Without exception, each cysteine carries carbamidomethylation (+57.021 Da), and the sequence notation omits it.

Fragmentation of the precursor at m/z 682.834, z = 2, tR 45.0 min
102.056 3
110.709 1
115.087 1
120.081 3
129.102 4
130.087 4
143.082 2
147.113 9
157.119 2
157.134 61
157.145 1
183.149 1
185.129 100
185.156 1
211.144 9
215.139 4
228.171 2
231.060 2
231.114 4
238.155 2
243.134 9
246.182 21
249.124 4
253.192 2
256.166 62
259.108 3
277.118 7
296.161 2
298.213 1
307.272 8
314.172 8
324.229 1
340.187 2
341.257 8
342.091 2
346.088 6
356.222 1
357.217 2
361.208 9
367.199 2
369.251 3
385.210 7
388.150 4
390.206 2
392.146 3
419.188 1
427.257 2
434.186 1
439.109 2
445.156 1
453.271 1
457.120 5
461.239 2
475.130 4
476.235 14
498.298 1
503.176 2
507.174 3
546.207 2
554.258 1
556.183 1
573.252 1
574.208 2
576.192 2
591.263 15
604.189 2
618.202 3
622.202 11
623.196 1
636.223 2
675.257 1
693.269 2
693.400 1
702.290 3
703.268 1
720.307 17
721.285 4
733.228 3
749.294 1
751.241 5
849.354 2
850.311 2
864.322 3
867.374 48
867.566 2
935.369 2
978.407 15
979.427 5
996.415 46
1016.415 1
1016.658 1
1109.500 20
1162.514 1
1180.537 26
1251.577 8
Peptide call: LAALEFEDDDVK
Certainty: secure
Modifications: none | Bonds covered: 11 of 11 | Precursor neutral mass: 1363.653 Da
Peak annotations: 102.056 -> imm(E); 115.087 -> int AA-CO; 120.081 -> imm(F); 129.102 -> y1-H2O; 130.087 -> y1-NH3; 143.082 -> int AA; 147.113 -> y1; 157.134 -> a2; 185.129 -> b2; 215.139 -> int LE-CO; 228.171 -> a3; 231.060 -> int DD; 238.155 -> b3-H2O; 243.134 -> int LE; 246.182 -> y2; 249.124 -> int EF-CO; 256.166 -> b3; 259.108 -> int EF-H2O; 277.118 -> int EF; 296.161 -> int ALE-H2O; 314.172 -> int ALE; 341.257 -> a4; 346.088 -> int DDD; 361.208 -> y3; 369.251 -> b4; 385.210 -> int AALE; 390.206 -> int LEF; 392.146 -> int FED; 434.186 -> y7++; 445.156 -> int DDDV; 461.239 -> int ALEF; 475.130 -> int EDDD; 476.235 -> y4; 498.298 -> b5; 507.174 -> int FEDD; 573.252 -> y5-H2O; 591.263 -> y5; 702.290 -> y6-H2O; 720.307 -> y6; 867.374 -> y7; 978.407 -> y8-H2O; 996.415 -> y8; 1109.500 -> y9; 1180.537 -> y10; 1251.577 -> y11

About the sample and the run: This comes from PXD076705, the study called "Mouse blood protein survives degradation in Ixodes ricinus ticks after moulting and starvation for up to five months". Taxonomy: Ixodes ricinus. Digestion of the proteins employed trypsin. The spectra come from Q Exactive HF, and fragmentation was by HCD.